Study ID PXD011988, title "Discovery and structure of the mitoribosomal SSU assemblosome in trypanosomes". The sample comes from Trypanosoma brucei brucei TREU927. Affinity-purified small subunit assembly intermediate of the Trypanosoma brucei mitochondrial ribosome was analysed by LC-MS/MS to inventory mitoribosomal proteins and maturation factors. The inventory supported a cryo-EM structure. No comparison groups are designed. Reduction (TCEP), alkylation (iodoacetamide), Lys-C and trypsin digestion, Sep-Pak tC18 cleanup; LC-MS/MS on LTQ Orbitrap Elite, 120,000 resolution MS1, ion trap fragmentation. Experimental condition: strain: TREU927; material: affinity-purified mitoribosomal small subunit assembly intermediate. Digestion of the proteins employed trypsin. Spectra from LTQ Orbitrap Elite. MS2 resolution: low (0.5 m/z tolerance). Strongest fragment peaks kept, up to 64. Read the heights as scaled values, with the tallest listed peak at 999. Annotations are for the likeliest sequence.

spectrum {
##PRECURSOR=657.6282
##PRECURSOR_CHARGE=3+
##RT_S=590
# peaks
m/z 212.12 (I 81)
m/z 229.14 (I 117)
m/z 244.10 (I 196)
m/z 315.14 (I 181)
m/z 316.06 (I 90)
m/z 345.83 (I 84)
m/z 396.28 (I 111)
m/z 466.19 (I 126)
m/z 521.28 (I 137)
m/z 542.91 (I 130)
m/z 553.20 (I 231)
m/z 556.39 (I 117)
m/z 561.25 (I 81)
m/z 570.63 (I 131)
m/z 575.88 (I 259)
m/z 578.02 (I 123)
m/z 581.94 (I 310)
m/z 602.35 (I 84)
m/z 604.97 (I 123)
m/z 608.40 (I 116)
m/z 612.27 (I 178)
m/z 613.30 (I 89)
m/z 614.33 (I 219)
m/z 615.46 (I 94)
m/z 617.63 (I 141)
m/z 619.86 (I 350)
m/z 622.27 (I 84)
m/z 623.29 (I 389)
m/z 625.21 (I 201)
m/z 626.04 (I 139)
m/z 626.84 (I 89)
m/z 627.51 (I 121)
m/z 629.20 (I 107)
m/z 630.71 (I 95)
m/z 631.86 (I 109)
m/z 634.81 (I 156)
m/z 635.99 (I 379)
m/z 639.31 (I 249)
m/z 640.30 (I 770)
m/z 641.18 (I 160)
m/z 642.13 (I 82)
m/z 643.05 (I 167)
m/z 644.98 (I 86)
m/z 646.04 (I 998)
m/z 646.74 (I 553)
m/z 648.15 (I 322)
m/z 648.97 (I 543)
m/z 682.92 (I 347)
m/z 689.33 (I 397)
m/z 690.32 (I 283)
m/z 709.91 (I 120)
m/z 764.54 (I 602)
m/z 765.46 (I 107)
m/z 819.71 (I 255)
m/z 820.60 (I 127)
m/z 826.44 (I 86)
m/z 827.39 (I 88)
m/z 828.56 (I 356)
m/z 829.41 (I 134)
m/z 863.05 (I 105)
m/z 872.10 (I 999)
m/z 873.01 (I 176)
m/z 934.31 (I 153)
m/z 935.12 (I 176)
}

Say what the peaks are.
| m/z | ion |
|---|---|
| 466.19 | y4 |
| 553.20 | y5 +S |
| 345.83 | y6 2+ +H |
| 521.28 | y9 2+ +YST |
| 639.31 | y11 2+ +HV |
| 682.92 | y12 2+ +S |
| 764.54 | y13 2+ +Y |
| 828.56 | y14 2+ +Q |
| 872.10 | y15 2+ +S |
| 619.86 | y16 3+ +N |
| 229.14 | b2 +NN |
| 709.91 | b12 2+ |
| 581.94 | y15 3+ or b10-H2O 2+ |

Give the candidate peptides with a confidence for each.
NNSQYSHVYSTHSAYGR
Certainty: 99%

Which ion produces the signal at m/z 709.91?
The ion b12 2+ gives the peak at m/z 709.91; it corresponds to the first 12 residues (NNSQYSHVYSTH), charge 2+.

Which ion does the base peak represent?
You are looking at y15 2+ at m/z 872.10, which corresponds to the last 15 residues (SQYSHVYSTHSAYGR), charge 2+.

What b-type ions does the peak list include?
b2 and b12.

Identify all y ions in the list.
y4, y5, y6, y9, y11, y12, y13, y14, y15 and y16.